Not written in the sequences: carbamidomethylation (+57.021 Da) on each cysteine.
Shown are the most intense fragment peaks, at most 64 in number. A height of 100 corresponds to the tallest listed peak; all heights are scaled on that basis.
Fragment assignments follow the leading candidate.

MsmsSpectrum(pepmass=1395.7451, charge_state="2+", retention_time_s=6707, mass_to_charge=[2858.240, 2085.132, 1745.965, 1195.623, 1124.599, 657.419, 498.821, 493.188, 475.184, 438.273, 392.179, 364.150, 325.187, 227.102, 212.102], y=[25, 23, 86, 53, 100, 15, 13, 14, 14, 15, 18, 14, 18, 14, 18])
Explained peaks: 1124.599 y_9; 1195.623 y_10; 1745.965 y_15; 2085.132 y_18; 364.150 b_3; 493.188 b_4; 475.184 b_4-18; 212.102 NP internal; 227.102 PE internal; 392.179 YEV internal
Possible sequences:
1. EAYEVNPELPNLLLAPYFVETIQK	probable
Formula: C131H200N28O39; Calculated mass: 2789.4527 Da; Share of listed intensity explained: 81%; Order not fixed by the main ion series: E1-Y3, V5-N6, P7-L9, P10-L14, P16-K24

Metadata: Material from Phaeocystis antarctica was analysed. Tryptic digests of culture proteins; trap and C18 reverse-phase nano-LC (140 min gradient) on a Q Exactive Orbitrap, data-dependent top-10 MS2, label-free. enzyme=trypsin. Instrument used: Q Exactive.